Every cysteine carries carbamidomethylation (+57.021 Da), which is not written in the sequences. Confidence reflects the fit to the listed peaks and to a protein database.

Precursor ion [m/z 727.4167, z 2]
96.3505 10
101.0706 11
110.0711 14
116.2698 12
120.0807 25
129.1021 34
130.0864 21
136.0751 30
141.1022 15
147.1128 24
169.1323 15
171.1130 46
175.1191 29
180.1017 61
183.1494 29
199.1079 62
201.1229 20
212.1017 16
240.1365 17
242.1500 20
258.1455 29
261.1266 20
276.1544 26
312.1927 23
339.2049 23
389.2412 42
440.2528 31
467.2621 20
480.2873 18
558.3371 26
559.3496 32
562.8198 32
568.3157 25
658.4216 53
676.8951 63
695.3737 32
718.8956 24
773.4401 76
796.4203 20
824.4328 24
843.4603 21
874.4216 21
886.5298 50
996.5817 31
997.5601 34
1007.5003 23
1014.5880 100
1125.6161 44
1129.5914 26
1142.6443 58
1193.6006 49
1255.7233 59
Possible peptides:
1. TPLQQIDVGLLEK	0.99
PTMs: none
Molecular formula: C65H112N16O21
Calculated mass: 1452.8188 Da
Precursor mass error: +0.0 ppm
Intensity explained: 69%
Bonds covered: 11 of 12
Measured neutral mass: 1452.819 Da
Stretches of unproven order: G9-L10
Matched peaks: y1 at 147.1128, y2 at 276.1544, y3 at 389.2412, y5 at 559.3496, y6 at 658.4216, y7 at 773.4401, y8 at 886.5298, y9 at 1014.5880, y10 at 1142.6443, y11 at 1255.7233, y12(2+) at 676.8951, b2 at 199.1079, b3 at 312.1927, b4 at 440.2528, b5 at 568.3157, b7 at 796.4203, y1-H2O at 129.1021, y1-NH3 at 130.0864, y2-H2O at 258.1455, y9-H2O at 996.5817, y9-NH3 at 997.5601, y10-NH3 at 1125.6161, y10-H2O(2+) at 562.8198, a2 at 171.1130, parent-NH3(2+) at 718.8956, int(LQ) at 242.1500, int(PLQ) at 339.2049, int(PLQQ) at 467.2621, int(PLQQID) at 695.3737, Imm-Q at 101.0706

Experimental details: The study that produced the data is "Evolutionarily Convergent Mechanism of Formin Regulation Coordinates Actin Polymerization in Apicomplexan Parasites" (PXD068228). The sample was prepared from Toxoplasma gondii ME49. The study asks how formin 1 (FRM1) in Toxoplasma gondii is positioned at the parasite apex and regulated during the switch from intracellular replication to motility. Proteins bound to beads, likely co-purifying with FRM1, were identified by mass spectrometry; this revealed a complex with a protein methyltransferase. Conditions of this sample: strain: ME49; extract: in-gel tryptic digest. Protease used: trypsin. The mass spectrometer used for acquisition was Orbitrap Eclipse.